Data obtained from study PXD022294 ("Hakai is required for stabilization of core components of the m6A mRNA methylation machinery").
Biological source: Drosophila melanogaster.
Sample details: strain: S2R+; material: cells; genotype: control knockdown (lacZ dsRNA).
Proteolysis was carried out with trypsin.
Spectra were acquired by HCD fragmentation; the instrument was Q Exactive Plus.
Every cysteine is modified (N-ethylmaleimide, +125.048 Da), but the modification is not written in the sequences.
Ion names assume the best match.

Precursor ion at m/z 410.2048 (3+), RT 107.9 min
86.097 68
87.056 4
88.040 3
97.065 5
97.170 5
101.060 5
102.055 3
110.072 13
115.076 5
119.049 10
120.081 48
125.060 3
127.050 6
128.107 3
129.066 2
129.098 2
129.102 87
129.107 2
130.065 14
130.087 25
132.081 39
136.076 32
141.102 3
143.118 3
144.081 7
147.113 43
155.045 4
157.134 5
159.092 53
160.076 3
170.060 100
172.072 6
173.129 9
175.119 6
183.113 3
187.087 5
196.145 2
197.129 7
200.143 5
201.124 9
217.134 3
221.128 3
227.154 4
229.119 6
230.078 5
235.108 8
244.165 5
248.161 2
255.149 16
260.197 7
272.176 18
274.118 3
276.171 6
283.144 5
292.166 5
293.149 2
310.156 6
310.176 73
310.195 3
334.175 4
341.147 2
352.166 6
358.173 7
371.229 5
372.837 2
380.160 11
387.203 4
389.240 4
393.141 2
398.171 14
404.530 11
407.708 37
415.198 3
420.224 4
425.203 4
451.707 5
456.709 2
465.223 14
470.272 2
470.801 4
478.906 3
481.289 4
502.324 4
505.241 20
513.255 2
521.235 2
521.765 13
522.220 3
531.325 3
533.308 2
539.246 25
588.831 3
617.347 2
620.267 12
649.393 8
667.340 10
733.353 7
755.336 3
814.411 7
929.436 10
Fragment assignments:
  86.097 imm L/I
  87.056 imm N
  88.040 imm D
  120.081 imm F
  129.102 y1-H2O
  130.087 y1-NH3
  136.076 imm Y
  147.113 y1
  159.092 imm W
  201.124 int ID-CO
  229.119 int ID
  230.078 int ND
  272.176 a2
  276.171 int FK
  292.166 y2-H2O
  293.149 y2-NH3
  310.176 y2
  334.175 y5²⁺
  358.173 int KND
  387.203 a3
  393.141 int NDY
  404.530 precursor-NH3³⁺
  407.708 y6²⁺
  415.198 b3
  425.203 y3
  451.707 b7-NH3²⁺
  456.709 y7-NH3²⁺
  465.223 y7²⁺
  505.241 int DFKN
  513.255 y8-NH3²⁺
  521.235 y4-H2O
  521.765 y8²⁺
  522.220 y4-NH3
  539.246 y4
  667.340 y5
  814.411 y6
  929.436 y7
Ranked matches:
* WIDFKNDYK (prob. 0.99)
Monoisotopic mass: 1227.5924 Da; Error: +0.1 ppm; Bond coverage: 8 of 8; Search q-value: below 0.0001; Source protein: Isoleucine--tRNA ligase, cytoplasmic (IleRS, Q8MSW0); Taxon: Drosophila melanogaster; Observed mass: 1227.593 Da